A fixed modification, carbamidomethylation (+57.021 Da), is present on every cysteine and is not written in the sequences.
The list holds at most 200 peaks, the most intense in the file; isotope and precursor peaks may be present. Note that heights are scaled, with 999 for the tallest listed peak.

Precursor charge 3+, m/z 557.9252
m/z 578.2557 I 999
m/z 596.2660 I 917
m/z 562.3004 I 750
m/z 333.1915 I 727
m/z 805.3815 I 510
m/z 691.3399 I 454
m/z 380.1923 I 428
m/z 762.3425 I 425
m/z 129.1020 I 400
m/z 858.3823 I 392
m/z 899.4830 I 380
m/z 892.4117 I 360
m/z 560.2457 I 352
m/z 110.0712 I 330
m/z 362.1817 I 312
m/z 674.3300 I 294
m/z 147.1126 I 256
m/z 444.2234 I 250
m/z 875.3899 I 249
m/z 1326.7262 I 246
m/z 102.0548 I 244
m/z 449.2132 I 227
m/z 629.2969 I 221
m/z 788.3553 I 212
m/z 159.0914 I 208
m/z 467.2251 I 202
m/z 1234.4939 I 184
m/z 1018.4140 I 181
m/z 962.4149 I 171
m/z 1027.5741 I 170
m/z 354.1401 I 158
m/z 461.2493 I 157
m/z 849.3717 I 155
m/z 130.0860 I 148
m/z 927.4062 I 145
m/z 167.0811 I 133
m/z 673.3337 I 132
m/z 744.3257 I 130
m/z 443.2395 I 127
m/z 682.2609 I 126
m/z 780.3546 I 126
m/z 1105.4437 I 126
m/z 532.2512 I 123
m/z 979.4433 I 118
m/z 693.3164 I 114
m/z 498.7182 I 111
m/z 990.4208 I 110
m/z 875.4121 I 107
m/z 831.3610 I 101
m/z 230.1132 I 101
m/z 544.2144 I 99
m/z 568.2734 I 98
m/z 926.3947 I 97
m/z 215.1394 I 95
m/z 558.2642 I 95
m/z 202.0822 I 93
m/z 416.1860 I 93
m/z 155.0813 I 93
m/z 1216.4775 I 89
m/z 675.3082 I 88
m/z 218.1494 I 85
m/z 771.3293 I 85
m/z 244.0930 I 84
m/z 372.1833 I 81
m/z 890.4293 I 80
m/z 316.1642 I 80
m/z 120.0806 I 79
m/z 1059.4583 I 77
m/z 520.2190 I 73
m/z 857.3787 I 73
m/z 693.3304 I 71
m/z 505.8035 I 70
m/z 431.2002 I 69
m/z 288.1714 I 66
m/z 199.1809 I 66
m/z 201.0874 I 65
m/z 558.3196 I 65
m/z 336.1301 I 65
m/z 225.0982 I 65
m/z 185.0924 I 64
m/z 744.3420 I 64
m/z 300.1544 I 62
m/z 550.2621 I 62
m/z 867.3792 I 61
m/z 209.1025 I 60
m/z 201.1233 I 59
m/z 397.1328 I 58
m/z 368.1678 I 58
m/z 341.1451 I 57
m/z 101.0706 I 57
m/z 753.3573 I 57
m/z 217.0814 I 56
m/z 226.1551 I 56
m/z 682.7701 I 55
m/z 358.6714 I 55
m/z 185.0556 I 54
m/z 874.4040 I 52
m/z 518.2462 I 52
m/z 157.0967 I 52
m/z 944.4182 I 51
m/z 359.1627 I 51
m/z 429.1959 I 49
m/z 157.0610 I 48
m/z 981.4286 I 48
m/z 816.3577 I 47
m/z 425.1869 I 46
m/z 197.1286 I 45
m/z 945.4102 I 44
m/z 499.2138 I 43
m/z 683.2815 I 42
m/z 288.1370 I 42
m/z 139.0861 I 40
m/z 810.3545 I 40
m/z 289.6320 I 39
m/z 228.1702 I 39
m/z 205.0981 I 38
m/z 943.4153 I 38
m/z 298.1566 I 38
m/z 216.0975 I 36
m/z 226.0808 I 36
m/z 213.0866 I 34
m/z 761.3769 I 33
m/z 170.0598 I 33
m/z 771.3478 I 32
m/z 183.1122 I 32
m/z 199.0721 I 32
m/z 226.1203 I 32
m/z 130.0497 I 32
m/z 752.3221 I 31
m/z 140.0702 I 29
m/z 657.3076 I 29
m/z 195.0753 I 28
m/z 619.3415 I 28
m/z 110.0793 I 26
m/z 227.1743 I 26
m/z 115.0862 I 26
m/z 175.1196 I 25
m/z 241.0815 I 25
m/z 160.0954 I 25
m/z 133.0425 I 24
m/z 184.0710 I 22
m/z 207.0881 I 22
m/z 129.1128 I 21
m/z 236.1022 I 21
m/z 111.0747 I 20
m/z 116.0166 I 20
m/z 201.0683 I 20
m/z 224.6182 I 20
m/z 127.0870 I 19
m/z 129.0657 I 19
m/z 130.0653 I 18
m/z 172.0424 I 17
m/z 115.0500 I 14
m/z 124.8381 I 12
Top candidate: ELHSEPSSNETQWK
Assignment confidence: 0.99
Also possible: none
Formula: C71H106N20O27 | Monoisotopic mass: 1670.7536 Da | Error: +0.1 ppm | Intensity explained: 61% | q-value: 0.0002 | Measured neutral mass: 1670.754 Da | Order not shown by the fragments: E1-H3
What each peak is: 147.1126 y1, 333.1915 y2, 461.2493 y3, 562.3004 y4, 691.3399 y5, 805.3815 y6, 892.4117 y7, 979.4433 y8, 380.1923 b3, 467.2251 b4, 596.2660 b5, 693.3164 b6, 780.3546 b7, 867.3792 b8, 981.4286 b9, 129.1020 y1-H2O, 130.0860 y1-NH3, 316.1642 y2-NH3, 443.2395 y3-H2O, 444.2234 y3-NH3, 673.3337 y5-H2O, 788.3553 y6-NH3, 874.4040 y7-H2O, 875.3899 y7-NH3, 962.4149 y8-NH3, 362.1817 b3-H2O, 449.2132 b4-H2O, 578.2557 b5-H2O, 289.6320 b5-H2O++, 675.3082 b6-H2O, 762.3425 b7-H2O, 849.3717 b8-H2O, 425.1869 b8-H2O++, 102.0548 a1, 215.1394 a2, 568.2734 a5, 157.0967 int(PS-CO), 167.0811 int(PS-H2O), 184.0710 int(SN-H2O), 185.0924 int(PS), 199.0721 int(SE-H2O), 202.0822 int(SN), 207.0881 int(HS-H2O), 216.0975 int(NE-CO), 217.0814 int(SE), 225.0982 int(HS), 226.0808 int(NE-H2O), 230.1132 int(TQ), 244.0930 int(NE), 336.1301 int(HSE-H2O), 354.1401 int(HSE), 101.0706 immonium Q, 110.0712 immonium H, 159.0914 immonium W, 111.0747 immonium H isotope, 160.0954 immonium W isotope

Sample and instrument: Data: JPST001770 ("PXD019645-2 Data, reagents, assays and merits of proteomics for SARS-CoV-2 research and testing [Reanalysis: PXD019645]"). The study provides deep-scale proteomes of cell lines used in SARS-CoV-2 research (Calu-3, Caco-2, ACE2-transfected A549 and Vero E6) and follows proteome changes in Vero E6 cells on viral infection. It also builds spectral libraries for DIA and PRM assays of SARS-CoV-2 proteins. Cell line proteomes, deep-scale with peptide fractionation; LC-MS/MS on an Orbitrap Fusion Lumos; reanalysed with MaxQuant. Peptides were generated by digestion with trypsin. The peptides were measured on Orbitrap Fusion Lumos.